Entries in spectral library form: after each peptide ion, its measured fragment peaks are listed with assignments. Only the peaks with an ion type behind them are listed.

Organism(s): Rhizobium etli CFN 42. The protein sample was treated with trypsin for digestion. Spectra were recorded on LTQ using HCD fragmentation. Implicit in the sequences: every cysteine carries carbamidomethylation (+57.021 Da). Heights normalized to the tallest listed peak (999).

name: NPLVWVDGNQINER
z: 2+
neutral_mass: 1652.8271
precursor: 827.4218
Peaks
[159.0923,38] [immonium W]
[175.1194,123] [y1]
[183.1493,33] [int. PL-CO]
[184.1082,24] [a2]
[195.0773,28] [b2-NH3]
[211.1446,54] [int. PL]
[212.1035,211] [b2]
[286.1543,24] [y2-H2O]
[297.1927,45] [a3]
[304.1623,45] [y2]
[307.1771,78] [b3-H2O]
[308.1609,138] [b3-NH3]
[310.2130,47] [int. PLV]
[325.1877,465] [b3]
[396.2616,41] [a4]
[407.2294,90] [b4-NH3]
[418.2061,67] [y3]
[424.2564,199] [b4]
[531.2908,21] [y4]
[593.3103,39] [b5-NH3]
[610.3350,56] [b5]
[659.3477,24] [y5]
[709.4025,19] [b6]
[830.4138,299] [y7]
[945.4395,357] [y8]
[1027.4900,20] [y9-NH3]
[1044.5084,374] [y9]
[1212.5737,27] [y10-H2O]
[1213.5664,53] [y10-NH3]
[1230.5889,999] [y10]
[1329.6586,337] [y11]
[1442.7451,49] [y12]
Posterior probability: 99%